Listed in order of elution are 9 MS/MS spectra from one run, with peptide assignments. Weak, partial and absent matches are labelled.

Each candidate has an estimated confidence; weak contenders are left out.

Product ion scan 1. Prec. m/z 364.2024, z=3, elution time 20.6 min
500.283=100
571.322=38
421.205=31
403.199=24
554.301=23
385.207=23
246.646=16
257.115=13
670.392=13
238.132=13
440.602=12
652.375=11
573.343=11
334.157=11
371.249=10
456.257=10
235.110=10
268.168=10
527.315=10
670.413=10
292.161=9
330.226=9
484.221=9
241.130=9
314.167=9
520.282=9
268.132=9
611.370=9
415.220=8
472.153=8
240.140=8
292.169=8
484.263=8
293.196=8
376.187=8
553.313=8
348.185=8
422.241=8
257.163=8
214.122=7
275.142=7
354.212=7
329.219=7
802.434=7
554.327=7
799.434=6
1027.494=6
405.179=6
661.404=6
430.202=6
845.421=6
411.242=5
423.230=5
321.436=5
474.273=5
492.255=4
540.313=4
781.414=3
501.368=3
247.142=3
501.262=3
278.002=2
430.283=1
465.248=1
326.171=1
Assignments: 500.28 y4 | 571.32 y5 | 421.21 b3 | 403.20 b3-H2O | 554.30 y5-NH3 | 670.39 y6 | 652.38 y6-H2O | 241.13 y2-NH3 | 520.28 b4 | 292.17 b2 | 553.31 y5-H2O | 275.14 b2-NH3 | 354.21 y3-NH3 | 799.43 y7 | 781.41 y7-H2O | 326.17 internal ELT[-18.0106]
Peptide call: YKEVAELT[-18.0106]R - 90%

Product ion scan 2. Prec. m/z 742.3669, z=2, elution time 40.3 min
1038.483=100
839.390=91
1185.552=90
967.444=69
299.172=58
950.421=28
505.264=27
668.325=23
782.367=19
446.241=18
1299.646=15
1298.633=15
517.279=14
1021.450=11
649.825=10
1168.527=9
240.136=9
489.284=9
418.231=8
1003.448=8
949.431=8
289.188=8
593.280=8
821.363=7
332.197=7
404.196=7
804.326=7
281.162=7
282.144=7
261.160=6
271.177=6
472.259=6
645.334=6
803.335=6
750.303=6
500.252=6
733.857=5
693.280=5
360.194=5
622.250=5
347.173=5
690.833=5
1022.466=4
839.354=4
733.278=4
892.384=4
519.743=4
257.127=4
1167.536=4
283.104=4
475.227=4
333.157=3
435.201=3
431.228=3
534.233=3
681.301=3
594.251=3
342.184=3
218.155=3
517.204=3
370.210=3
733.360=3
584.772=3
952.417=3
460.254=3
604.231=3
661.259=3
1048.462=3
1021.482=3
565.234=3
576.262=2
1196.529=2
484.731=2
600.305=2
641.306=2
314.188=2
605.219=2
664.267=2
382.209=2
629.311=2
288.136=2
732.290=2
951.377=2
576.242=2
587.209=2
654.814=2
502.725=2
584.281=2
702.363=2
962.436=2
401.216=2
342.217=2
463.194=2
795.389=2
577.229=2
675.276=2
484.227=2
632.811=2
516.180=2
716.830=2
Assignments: 1038.48 y10 | 839.39 y8 | 1185.55 y11 | 967.44 y9 | 299.17 b3 | 950.42 y9-NH3 | 505.26 y5 | 668.33 y6 | 782.37 y7 | 446.24 b4 | 1299.65 y12 M+1 | 1298.63 y12 | 517.28 b5 | 1021.45 y10-NH3 | 649.83 y12^2 | 1168.53 y11-NH3 | 489.28 a5 | 418.23 y4 | 949.43 y9-H2O | 289.19 y3 | 593.28 y11^2 | 332.20 internal ALF | 404.20 internal FAQG | 281.16 b3-H2O | 282.14 b3-NH3 | 261.16 internal LF | 271.18 a3 | 645.33 b6 | 500.25 b5-NH3 | 733.86 precursor-NH3^2 | 347.17 internal FAQ | 519.74 y10^2 | 1167.54 y11-H2O | 475.23 y9-H2O^2 | 733.36 precursor-H2O^2 | 584.77 y11-NH3^2 | 460.25 internal LFAQ | 641.31 y12-NH3^2 | 584.28 y11-H2O^2 | 702.36 b7 | 962.44 b9-NH3 | 463.19 internal QGNY | 484.23 y9^2
Peptide call: NALFAQGNYSEAAK - 99%

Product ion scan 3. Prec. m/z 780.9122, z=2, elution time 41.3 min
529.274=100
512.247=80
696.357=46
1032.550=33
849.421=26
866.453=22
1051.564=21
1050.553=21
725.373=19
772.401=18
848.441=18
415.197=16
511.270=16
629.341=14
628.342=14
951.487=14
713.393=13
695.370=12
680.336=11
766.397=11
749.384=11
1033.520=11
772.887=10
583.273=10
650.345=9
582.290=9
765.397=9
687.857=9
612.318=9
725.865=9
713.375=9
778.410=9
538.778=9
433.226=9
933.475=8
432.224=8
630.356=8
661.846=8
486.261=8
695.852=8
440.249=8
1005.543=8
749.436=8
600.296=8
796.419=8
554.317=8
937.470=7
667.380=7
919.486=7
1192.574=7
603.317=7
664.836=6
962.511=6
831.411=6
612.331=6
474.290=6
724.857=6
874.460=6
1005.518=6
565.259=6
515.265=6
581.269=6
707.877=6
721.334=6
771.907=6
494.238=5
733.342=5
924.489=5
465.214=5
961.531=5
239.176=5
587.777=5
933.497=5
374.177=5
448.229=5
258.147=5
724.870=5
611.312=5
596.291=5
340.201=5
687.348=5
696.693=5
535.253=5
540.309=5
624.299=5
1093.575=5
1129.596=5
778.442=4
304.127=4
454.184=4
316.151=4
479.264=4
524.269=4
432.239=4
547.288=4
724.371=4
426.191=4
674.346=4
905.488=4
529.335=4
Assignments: 529.27 y6 | 512.25 y6-NH3 | 696.36 b7-NH3 | 1032.55 b10 | 772.40 precursor-NH3^2 | 848.44 y9 | 415.20 y5-NH3 | 628.34 y7 | 695.37 b7-H2O | 583.27 b6-NH3 | 582.29 b6-H2O | 765.40 y8 | 713.38 b7 | 778.41 b8-H2O | 933.48 b9 | 432.22 y5 | 486.26 b5 | 695.85 y14^2 | 600.30 b6 | 796.42 b8 | 831.41 y9-NH3 | 771.91 precursor-H2O^2 | 961.53 y10 | 448.23 internal NIT[-18.0106]H | 258.15 b3 | 724.87 y15^2 M+1 | 611.31 y7-NH3 | 687.35 y14-NH3^2 | 1129.60 b11 | 316.15 internal SLD | 724.37 y15^2 | 905.49 a9
Peptide call: IGSLDNIT[-18.0106]HVPGGGNK - 45%; else IGSLD[-18.0106]NITHVPGGGNK - 30%; else IGS[-18.0106]LDNITHVPGGGNK - 10%
Localization is not certain.

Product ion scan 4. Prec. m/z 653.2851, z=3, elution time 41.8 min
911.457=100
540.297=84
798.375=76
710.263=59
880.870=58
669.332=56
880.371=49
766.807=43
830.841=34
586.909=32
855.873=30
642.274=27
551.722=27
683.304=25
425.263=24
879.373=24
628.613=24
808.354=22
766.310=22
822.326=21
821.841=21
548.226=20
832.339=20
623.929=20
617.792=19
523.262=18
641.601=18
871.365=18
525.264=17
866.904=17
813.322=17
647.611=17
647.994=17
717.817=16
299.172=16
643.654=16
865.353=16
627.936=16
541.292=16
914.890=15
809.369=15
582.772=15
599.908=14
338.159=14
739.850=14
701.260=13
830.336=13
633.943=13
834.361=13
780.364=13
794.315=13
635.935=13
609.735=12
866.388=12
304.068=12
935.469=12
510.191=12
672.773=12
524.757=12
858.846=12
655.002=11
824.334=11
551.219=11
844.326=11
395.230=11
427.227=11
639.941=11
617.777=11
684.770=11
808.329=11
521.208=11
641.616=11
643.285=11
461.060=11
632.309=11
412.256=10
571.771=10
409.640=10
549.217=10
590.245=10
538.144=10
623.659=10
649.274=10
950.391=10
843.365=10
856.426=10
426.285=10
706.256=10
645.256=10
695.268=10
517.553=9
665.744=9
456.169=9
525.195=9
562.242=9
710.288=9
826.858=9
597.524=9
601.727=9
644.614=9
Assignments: 911.46 y7 | 540.30 y4 | 798.38 y6 | 669.33 y5 | 425.26 y3 | 766.31 y12^2 | 523.26 y4-NH3 | 871.37 y14-NH3^2 | 647.61 precursor-NH3^3 | 299.17 b3 | 701.26 b12-NH3^2 | 830.34 y13^2 | 780.36 y6-H2O | 524.76 y8^2 | 427.23 b4 | 645.26 b11^2
Peptide call: AQVQLDSDHLEEDIHR, carrying an iron(III) ion in place of three protons (+52.911 Da) at an undetermined site - 90%

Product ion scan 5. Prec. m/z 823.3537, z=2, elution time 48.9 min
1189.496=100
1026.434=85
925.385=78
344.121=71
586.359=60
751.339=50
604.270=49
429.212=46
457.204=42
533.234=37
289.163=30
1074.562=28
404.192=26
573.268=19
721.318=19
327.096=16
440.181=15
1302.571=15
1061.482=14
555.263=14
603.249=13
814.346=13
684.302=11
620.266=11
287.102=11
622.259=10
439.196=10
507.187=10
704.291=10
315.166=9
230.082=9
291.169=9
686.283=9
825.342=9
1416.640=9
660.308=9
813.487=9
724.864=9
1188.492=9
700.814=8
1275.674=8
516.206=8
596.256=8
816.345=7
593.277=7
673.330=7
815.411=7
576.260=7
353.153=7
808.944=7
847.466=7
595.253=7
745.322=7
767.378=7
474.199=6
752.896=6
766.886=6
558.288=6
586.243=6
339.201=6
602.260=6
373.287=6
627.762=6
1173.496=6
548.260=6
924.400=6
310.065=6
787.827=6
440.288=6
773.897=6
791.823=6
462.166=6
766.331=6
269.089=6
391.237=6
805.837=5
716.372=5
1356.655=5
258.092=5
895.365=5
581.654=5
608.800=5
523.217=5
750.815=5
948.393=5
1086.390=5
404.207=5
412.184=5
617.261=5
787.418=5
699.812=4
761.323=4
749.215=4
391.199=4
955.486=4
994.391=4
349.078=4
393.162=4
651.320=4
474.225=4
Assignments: 1189.50 y9 | 1026.43 y8 | 925.39 y7 | 344.12 b4 | 751.34 y6 | 604.27 y5 | 429.21 a5 | 457.20 b5 | 533.23 y4 | 289.16 y2 | 404.19 y3 | 721.32 b7 | 327.10 b4-NH3 | 440.18 b5-NH3 | 1302.57 y10 | 603.25 b6-NH3 | 814.35 precursor-H2O^2 | 620.27 b6 | 287.10 b3 | 439.20 b5-H2O | 704.29 b7-NH3 | 516.21 y4-NH3 | 595.25 y9^2 | 586.24 y9-H2O^2 | 602.26 b6-H2O | 766.33 y13^2 | 269.09 b3-H2O | 895.37 b8 | 699.81 y12-H2O^2 | 391.20 internal GGIY | 393.16 internal C[+71.0371]FA
Peptide call: NDGGIYTC[+71.0371]FAEN[+0.9840]NR - 90%; else NDGGIYTC[+71.0371]FAENN[+0.9840]R - 10%
Localization is not certain.

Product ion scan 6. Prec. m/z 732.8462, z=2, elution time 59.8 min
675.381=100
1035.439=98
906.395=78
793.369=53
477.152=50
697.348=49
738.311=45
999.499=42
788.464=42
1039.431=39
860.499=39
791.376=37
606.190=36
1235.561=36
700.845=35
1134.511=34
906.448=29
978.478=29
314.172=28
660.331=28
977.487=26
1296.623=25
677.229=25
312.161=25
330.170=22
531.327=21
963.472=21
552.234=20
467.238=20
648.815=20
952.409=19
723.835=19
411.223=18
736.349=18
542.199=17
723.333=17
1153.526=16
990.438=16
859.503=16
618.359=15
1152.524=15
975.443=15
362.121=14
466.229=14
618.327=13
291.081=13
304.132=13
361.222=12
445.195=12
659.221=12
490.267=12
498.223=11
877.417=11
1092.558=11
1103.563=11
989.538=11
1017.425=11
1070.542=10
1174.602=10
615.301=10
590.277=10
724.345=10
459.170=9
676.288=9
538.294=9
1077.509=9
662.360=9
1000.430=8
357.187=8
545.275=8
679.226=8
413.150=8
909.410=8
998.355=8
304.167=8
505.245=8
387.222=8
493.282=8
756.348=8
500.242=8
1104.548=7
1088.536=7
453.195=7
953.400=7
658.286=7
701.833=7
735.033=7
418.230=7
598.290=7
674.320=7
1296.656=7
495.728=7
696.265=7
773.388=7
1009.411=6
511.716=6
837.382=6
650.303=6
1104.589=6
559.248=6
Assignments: 675.38 y7 | 477.15 b4 | 788.46 y8 | 606.19 b5 | 314.17 internal EAL | 677.23 b6 | 531.33 y5 | 723.84 precursor-H2O^2 | 859.50 y9 | 618.36 y6 | 362.12 b3 | 291.08 b2 | 361.22 y3 | 659.22 b6-H2O | 1103.56 y11 | 1174.60 y12
Peptide call: [+27.9949]-MMADEALGSGLVSR - 85%

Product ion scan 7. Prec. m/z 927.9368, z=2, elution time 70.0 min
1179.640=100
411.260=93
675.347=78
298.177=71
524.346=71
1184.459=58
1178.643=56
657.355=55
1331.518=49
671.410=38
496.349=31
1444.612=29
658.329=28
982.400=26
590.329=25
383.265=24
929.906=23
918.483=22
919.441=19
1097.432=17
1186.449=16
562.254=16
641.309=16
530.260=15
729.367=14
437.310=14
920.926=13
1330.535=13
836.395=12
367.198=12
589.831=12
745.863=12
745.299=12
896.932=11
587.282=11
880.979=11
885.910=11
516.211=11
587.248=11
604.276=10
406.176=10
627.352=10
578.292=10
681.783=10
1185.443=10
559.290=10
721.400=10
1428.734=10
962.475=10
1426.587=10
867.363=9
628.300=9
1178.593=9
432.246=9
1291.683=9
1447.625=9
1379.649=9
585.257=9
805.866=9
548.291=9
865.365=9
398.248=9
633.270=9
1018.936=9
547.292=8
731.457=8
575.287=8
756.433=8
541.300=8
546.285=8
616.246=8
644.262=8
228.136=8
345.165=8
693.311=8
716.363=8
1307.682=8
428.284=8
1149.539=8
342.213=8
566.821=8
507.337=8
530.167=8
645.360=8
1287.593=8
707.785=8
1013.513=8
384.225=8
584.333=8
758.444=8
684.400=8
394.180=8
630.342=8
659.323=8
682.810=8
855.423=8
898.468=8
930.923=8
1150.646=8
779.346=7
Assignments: 411.26 b4 | 298.18 b3 | 524.35 b5 | 1184.46 y10 | 1331.52 y11 | 671.41 b6 | 496.35 a5 | 1444.61 y12 | 982.40 y8 | 383.27 a4 | 1097.43 y9 | 437.31 internal PLII | 1426.59 y12-H2O | 432.25 y4 | 546.29 y5 | 693.31 y6 | 758.44 b7 | 779.35 y13^2
Peptide call: SPLIIFSDC[+71.0371]DM[+15.9949]NN[+0.9840]AVK - 85%; else SPLIIFSDC[+71.0371]DM[+15.9949]N[+0.9840]NAVK - 5%
Localization is not certain.

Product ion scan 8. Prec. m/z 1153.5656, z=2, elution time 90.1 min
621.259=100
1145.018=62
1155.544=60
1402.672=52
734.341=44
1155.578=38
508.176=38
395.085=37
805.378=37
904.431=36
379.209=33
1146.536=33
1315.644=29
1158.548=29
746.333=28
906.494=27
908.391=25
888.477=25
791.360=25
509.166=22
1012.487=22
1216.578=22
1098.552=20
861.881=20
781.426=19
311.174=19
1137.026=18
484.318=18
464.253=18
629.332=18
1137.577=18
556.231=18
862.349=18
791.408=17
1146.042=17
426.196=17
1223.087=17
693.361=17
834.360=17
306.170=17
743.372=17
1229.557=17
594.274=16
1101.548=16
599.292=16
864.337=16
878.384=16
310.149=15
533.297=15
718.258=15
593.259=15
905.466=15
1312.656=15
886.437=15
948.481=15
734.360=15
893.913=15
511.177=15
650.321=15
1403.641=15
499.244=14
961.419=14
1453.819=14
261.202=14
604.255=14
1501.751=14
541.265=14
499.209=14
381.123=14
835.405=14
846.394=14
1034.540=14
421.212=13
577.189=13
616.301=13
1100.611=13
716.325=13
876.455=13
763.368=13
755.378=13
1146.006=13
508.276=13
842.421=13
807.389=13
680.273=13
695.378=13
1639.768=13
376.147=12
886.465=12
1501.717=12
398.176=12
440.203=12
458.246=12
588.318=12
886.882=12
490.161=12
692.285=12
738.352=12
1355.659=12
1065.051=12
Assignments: 621.26 b5 | 1402.67 y14 | 734.34 b6 | 508.18 b4 | 395.09 b3 | 805.38 b7 | 904.43 b8 | 1315.64 y13 | 629.33 y6-H2O | 533.30 y5 | 593.26 a5 | 886.44 b8-H2O | 1501.75 y15 | 716.33 b6-H2O | 876.46 a8 | 490.16 b4-H2O
Peptide call: ENC[+47.9847]LILAVSPANSDLANSDALK - 35%

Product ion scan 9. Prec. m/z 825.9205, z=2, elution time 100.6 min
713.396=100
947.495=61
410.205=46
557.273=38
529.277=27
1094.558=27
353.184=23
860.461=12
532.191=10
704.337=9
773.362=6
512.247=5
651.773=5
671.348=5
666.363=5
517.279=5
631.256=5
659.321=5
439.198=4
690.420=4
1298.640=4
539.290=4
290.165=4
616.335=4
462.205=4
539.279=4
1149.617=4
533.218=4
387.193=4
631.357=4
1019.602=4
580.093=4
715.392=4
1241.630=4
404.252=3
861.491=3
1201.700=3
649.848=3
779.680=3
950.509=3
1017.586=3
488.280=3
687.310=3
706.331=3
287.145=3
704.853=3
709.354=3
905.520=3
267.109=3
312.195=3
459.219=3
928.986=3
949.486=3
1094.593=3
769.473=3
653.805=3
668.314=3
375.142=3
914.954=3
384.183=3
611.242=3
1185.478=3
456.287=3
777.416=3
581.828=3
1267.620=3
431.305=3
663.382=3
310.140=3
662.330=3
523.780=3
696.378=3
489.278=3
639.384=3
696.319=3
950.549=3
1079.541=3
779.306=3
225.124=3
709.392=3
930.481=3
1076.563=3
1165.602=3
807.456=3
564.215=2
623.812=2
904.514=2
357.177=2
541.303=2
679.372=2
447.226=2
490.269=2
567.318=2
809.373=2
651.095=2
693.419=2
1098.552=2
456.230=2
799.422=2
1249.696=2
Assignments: 713.40 y6 | 947.50 y8 | 410.21 b4 | 557.27 b5 | 529.28 a5 | 1094.56 y9 | 353.18 b3 | 860.46 y7 | 704.34 b6 | 773.36 b7-H2O | 517.28 y4 | 439.20 internal GFFS | 1298.64 y11 | 616.34 y5 | 539.28 y9-NH3^2 | 1241.63 y10 | 687.31 b6-NH3 | 704.85 y12-H2O^2 | 696.38 y6-NH3 | 225.12 b2 | 930.48 y8-NH3 | 1076.56 y9-H2O
Peptide call: [-18.0106]-EIQGFFSFPVDNLR - 75%

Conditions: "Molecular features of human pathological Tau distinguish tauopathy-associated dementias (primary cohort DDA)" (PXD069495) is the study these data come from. Source organism: Homo sapiens. Pathological Tau was isolated from post-mortem brains of people with different tauopathies (Alzheimer disease, familial AD, chronic traumatic encephalopathy, corticobasal degeneration, Pick's disease, progressive supranuclear palsy, dementia with Lewy bodies) and healthy controls to map disease-specific post-translational modifications. This subset holds data-dependent acquisition runs of sarkosyl-insoluble Tau fractions from Alzheimer disease and chronic traumatic encephalopathy cases. The proteins had been digested by trypsin. MS instrument: timsTOF Pro.